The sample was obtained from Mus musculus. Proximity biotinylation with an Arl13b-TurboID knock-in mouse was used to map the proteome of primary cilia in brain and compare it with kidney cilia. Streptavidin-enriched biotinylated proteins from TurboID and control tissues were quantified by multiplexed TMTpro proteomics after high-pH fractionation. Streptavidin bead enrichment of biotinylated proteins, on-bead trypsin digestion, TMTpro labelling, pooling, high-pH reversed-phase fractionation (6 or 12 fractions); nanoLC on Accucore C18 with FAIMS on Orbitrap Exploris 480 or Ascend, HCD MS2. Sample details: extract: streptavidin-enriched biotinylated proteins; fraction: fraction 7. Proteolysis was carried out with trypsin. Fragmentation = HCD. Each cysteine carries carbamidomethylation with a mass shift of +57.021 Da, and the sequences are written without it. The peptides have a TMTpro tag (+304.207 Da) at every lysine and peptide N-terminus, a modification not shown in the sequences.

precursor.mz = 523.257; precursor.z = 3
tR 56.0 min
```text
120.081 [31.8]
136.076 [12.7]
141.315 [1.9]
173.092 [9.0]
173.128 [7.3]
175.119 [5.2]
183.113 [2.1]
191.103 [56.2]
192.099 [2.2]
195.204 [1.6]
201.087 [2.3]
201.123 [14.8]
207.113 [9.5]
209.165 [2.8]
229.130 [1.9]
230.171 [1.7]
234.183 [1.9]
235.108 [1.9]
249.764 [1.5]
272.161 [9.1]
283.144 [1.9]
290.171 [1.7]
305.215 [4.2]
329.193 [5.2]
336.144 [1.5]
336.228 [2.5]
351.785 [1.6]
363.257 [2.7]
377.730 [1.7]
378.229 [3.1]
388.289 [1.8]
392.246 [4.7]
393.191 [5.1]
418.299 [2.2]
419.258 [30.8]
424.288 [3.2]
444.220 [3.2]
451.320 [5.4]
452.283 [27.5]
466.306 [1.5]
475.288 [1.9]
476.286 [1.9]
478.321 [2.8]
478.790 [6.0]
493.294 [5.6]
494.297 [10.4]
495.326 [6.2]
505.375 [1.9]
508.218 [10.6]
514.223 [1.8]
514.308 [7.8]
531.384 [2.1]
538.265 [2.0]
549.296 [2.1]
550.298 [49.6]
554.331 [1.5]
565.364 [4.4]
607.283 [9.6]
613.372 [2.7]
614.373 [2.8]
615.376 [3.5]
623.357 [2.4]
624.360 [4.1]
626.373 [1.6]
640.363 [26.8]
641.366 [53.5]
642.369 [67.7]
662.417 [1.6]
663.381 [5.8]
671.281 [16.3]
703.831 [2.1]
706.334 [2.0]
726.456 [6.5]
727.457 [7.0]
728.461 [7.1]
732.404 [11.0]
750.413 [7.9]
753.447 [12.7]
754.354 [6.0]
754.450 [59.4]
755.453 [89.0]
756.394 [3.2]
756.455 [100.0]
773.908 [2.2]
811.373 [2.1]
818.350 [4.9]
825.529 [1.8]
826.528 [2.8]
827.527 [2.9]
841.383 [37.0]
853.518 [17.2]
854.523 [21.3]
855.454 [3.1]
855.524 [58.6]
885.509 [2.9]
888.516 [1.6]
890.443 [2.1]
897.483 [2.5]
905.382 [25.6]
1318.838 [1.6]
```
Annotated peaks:
mz,ion
175.119,y_1
393.191,y_3
508.218,y_4
671.281,y_5
336.144,y_5^2
818.350,y_6
905.382,y_7
419.258,b_1
550.298,b_2
663.381,b_3
750.413,b_4
897.483,b_5
229.130,y_2-17
329.193,y_3-64
444.220,y_4-64
607.283,y_5-64
754.354,y_6-64
841.383,y_7-64
732.404,b_4-18
120.081,Imm-F
136.076,Imm-Y
305.215,cleaved tag
Sequences that fit:
- NMISFYDM[Oxidation]AR: 0.99
Molecular formula: C62[13C]7H107N15[15N]2O20S2 | Explained intensity: 26% | Cleavages seen: 8 of 9 | From protein: V-type proton ATPase catalytic subunit A (Atp6v1a, P50516) | Location: 543-552 | Species: Mus musculus | Termini: one end was not made by the enzyme